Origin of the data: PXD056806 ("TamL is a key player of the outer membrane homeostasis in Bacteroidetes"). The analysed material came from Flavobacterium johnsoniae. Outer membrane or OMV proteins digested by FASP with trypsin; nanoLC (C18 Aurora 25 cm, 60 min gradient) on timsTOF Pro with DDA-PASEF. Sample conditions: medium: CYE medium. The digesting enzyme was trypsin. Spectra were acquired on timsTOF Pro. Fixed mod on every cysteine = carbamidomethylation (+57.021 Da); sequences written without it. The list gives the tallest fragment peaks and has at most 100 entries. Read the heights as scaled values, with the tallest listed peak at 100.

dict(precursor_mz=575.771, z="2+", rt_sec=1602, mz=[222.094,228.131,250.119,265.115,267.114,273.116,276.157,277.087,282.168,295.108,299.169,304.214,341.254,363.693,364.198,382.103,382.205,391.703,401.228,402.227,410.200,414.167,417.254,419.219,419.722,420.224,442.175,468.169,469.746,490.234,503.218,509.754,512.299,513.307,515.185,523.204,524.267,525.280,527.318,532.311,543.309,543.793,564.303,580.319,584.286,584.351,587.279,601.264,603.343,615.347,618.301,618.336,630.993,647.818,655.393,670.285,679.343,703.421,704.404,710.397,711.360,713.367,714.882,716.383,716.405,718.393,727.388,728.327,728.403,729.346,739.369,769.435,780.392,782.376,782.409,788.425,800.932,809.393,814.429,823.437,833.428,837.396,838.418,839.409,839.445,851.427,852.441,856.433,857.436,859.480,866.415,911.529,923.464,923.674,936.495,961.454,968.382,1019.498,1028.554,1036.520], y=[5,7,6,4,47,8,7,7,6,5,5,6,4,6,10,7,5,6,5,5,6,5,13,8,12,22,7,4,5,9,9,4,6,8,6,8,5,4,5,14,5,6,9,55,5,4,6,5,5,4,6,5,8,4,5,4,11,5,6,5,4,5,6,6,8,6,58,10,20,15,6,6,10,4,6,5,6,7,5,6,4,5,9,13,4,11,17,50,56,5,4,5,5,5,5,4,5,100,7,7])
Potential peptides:
1. MYEFYNRK [almost certain, 99%]
Chemical formula: C53H75N13O14S
Share of listed intensity explained: 37%
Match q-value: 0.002
Protein match: SusC-like TonB-dependent receptor (Fjoh_4814, A5FAF5)
Residues: 489-496
Species: Flavobacterium johnsoniae
Observed mass: 1149.527 Da
Cleavage: one end was not made by the enzyme
Peak assignments: 417.254 -> y3, 580.319 -> y4, 727.388 -> y5, 364.198 -> y5^2+, 856.433 -> y6, 1019.498 -> y7, 295.108 -> b2, 838.418 -> y6-H2O, 839.409 -> y6-NH3, 419.722 -> y6-H2O^2+, 267.114 -> a2